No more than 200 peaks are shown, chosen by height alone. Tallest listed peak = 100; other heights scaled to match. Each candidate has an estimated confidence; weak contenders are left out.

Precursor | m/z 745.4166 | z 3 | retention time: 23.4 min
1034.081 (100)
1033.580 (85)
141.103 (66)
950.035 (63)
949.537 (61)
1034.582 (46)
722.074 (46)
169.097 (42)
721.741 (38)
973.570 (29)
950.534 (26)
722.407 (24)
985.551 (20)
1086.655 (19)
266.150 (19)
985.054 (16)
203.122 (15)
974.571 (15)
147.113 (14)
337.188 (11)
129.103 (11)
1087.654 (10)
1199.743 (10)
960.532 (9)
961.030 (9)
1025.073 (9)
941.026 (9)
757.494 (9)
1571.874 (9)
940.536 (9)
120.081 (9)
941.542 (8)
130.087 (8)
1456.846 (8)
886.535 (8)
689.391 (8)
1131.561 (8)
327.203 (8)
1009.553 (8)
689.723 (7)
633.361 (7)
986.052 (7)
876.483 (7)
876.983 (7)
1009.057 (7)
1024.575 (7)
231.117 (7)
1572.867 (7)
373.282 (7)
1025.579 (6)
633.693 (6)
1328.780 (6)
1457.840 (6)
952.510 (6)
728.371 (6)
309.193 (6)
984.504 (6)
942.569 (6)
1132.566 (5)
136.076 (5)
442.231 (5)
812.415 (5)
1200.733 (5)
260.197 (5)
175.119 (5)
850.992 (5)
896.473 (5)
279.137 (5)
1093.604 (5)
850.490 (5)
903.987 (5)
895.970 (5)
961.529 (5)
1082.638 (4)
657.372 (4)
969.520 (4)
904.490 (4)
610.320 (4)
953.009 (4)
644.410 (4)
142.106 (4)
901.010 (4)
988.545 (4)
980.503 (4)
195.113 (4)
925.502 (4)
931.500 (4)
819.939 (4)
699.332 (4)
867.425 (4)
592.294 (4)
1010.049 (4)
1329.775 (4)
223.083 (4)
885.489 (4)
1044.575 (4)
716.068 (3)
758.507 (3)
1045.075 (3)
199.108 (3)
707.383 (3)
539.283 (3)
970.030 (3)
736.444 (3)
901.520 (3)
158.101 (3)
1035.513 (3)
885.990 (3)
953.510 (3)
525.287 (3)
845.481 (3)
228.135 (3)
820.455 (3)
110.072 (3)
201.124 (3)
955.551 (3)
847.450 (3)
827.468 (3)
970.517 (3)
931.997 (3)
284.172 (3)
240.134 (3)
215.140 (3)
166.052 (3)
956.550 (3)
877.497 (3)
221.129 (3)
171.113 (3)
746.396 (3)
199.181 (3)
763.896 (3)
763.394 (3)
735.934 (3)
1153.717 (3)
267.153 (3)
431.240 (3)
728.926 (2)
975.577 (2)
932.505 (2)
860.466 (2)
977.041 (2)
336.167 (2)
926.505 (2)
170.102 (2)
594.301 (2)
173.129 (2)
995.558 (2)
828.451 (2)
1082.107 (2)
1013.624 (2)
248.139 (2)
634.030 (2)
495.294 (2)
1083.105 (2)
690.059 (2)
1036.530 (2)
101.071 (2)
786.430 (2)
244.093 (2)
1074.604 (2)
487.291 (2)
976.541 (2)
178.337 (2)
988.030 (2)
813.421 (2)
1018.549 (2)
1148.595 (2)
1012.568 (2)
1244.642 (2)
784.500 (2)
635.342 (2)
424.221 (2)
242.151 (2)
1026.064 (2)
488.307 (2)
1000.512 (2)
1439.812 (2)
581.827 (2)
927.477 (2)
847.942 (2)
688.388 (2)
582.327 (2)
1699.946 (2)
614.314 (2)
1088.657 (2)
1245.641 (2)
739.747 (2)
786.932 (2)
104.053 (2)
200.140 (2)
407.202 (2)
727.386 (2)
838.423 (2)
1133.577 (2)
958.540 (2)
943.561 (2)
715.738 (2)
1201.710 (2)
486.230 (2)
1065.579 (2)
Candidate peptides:
#1 APPAPTKDQELLSEIRDLLK (prob. 99%)
Mods: none; Theoretical neutral mass: 2233.2318 Da; Precursor mass error: -1.7 ppm; Share of listed intensity explained: 72%; Protein match: Large-conductance mechanosensitive channel (mscL, Q9KLX9); Location: 112-131; Observed mass: 2233.228 Da; Residues whose order the peaks leave open: none
Ion assignments: 101.071 imm. Q, 129.103 y1-H2O, 130.087 y1-NH3, 141.103 a2, 142.106 a2 isotope, 147.113 y1, 169.097 b2, 170.102 b2 isotope, 171.113 internal PT-CO, 173.129 internal LS-CO, 195.113 internal PP, 199.108 internal PT, 201.124 internal LS, 244.093 internal DQ, 248.139 b3-H2O, 260.197 y2, 266.150 b3, 267.153 b3 isotope, 309.193 a4, 327.203 internal PTK, 337.188 b4, 373.282 y3, 442.231 internal PTKD, 487.291 y8 2+, 488.307 y4, 495.294 internal PAPTK, 610.320 internal PAPTKD, 644.410 y5, 689.391 y18 3+, 689.723 y18 3+ isotope, 690.059 y18 3+ 2nd isotope, 699.332 internal PTKDQE, 721.741 y19 3+, 722.074 y19 3+ isotope, 722.407 y19 3+ 2nd isotope, 728.926 y12 2+, 739.747 prec-NH3 3+, 757.494 y6, 850.490 y14 2+, 850.992 y14 2+ isotope, 886.535 y7, 901.010 y15 2+, 940.536 y16-H2O 2+, 941.026 y16-NH3 2+, 949.537 y16 2+, 950.035 y16 2+ isotope, 950.534 y16 2+ 2nd isotope, 955.551 y8-H2O, 956.550 y8-H2O isotope, 973.570 y8, 974.571 y8 isotope, 975.577 y8 2nd isotope, 976.541 y17-NH3 2+, 977.041 y17-NH3 2+ isotope, 985.054 y17 2+, 985.551 y17 2+ isotope, 986.052 y17 2+ 2nd isotope, 988.030 b18 2+, 1024.575 y18-H2O 2+, 1025.073 y18-H2O 2+ isotope, 1025.579 y18-H2O 2+ 2nd isotope, 1033.580 y18 2+, 1034.081 y18 2+ isotope, 1034.582 y18 2+ 2nd isotope, 1035.513 b10, 1044.575 b19 2+, 1045.075 b19 2+ isotope, 1082.107 y19 2+, 1086.655 y9, 1087.654 y9 isotope, 1088.657 y9 2nd isotope, 1131.561 b11-NH3, 1132.566 b11-NH3 isotope, 1133.577 b11-NH3 2nd isotope, 1148.595 b11, 1199.743 y10, 1328.780 y11, 1329.775 y11 isotope, 1439.812 y12-NH3, 1456.846 y12, 1457.840 y12 isotope, 1571.874 y13, 1572.867 y13 isotope

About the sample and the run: Derived from Vibrio cholerae O1 biovar El Tor str. N16961. Sample details: strain: N16961; material: membrane fraction; fraction: gel band 10. Digest: trypsin. The data come from Orbitrap Fusion Lumos.